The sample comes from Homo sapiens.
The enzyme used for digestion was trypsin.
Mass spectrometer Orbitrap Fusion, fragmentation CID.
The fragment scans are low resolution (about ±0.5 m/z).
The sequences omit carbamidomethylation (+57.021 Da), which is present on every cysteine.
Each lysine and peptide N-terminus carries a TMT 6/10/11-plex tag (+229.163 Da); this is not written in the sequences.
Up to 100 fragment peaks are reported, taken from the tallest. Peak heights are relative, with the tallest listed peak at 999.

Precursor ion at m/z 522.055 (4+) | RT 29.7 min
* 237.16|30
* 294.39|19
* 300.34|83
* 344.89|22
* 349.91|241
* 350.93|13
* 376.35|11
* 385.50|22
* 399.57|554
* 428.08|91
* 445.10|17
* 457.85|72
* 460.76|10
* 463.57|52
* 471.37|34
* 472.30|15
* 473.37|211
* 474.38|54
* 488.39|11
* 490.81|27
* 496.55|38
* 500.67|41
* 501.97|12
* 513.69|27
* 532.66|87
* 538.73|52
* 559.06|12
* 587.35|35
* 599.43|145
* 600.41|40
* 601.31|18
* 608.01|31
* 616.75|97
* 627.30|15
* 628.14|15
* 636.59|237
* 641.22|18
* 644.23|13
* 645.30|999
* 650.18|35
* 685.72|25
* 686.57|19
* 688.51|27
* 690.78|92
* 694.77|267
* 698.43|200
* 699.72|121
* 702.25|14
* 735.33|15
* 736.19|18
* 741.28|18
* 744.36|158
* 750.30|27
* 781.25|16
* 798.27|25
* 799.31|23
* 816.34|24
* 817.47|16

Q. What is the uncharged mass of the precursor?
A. 2084.191 Da, from (m/z − 1.00728) × 4.

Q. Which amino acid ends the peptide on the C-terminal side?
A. Lysine (K).

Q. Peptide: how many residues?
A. A total of 16 residues.

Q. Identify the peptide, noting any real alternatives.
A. AGIQVVGDDLTVTNPK (confidence 99%)

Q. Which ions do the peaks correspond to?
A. 237.16 [y2++]; 300.34 [b4++]; 344.89 [y4++]; 349.91 [b5++]; 399.57 [b6++]; 471.37 [b3]; 473.37 [y2]; 474.38 [y2 13C]; 587.35 [y3]; 599.43 [b4]; 600.41 [b4 13C]; 616.75 [y9++]; 645.30 [y10++]; 688.51 [y4]; 694.77 [y11++]; 698.43 [b5]; 699.72 [b12++]; 744.36 [y12++]

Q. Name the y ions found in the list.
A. y2, y3, y4, y9, y10, y11 and y12.

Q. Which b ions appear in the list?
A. b3, b4, b5, b6 and b12.